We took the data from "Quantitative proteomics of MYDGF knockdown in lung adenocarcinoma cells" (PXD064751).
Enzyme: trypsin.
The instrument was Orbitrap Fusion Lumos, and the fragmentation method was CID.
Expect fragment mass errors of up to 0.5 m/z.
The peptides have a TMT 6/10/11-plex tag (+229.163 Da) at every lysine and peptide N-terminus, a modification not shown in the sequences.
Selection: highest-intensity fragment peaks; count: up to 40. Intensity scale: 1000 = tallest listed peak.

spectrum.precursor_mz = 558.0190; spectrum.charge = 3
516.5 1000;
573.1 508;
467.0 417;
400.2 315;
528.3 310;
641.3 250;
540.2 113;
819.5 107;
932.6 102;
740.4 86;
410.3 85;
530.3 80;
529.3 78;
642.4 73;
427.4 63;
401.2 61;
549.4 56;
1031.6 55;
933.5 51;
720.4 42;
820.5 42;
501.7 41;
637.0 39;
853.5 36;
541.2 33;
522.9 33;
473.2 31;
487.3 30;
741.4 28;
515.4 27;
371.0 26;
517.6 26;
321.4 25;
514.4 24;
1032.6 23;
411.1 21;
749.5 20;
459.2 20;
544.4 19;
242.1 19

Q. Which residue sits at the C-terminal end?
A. Arginine, written R.

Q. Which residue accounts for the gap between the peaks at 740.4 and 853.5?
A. The interval measures 113.1 and matches leucine or isoleucine (L/I), residue mass 113.1.

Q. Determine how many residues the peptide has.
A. The peptide is 12 residues long.

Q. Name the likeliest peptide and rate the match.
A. LYTLVLVLQPQR - very high

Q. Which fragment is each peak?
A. 371.0 [y6++] | 400.2 [y3] | 401.2 [y3 isotope] | 410.3 [b5++] | 427.4 [y7++] | 467.0 [b6++] | 516.5 [b7++] | 528.3 [y4] | 529.3 [y4 isotope] | 573.1 [b8++] | 637.0 [b9++] | 641.3 [y5] | 642.4 [y5 isotope] | 720.4 [b4] | 740.4 [y6] | 741.4 [y6 isotope] | 819.5 [b5] | 820.5 [b5 isotope] | 853.5 [y7] | 932.6 [b6] | 933.5 [b6 isotope] | 1031.6 [b7] | 1032.6 [b7 isotope]

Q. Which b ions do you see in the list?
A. b4, b5, b6, b7, b8 and b9.

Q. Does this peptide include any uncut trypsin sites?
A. Zero.